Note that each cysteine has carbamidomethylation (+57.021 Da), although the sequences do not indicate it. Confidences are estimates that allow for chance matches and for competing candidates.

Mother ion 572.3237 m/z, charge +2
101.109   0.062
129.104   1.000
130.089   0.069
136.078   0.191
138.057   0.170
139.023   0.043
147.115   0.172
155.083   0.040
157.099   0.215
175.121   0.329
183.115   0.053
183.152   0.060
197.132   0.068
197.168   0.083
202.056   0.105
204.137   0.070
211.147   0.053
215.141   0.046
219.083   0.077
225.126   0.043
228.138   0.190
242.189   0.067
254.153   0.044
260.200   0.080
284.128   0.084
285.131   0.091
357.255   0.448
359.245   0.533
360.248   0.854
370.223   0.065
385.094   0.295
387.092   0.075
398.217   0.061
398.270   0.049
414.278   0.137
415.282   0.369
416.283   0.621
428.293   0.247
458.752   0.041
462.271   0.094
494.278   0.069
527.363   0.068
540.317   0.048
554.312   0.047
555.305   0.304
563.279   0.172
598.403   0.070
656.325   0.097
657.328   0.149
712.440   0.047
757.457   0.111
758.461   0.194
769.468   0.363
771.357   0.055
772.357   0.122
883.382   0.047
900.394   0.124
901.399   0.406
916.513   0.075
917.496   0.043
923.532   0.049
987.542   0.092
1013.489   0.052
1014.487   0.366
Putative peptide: GVAM(ox)GNAVAPLK
Estimated confidence: almost certain
Alternatives: n/a
Mods: oxidation on M4 | Molecular formula: C49H86N14O15S | Theoretical neutral mass: 1142.6118 Da | Precursor error: +18.4 ppm | Cleavages seen: 10 of 11 | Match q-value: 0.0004 | Source protein: Cof-type HAD-IIB family hydrolase (BTBSAS_40132, A0A1D2KMY5) | Protein's organism: Brochothrix thermosphacta | Precursor neutral mass: 1142.633 Da | Order taken from the database: G1-V2
Interpreted peaks: imm. K 101.11, a2 129.10, y1-NH3 130.09, y1 147.12, b2 157.10, b3 228.14, y2-H2O 242.19, y2 260.20, y3 357.26, y4 428.29, y9++ 458.75, y10++ 494.28, y5 527.36, y6 598.40, y7 712.44, y8 769.47, y9 916.51, y10 987.54

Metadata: Digested with trypsin. MS2 spectra: HCD, acquired on Q Exactive HF-X.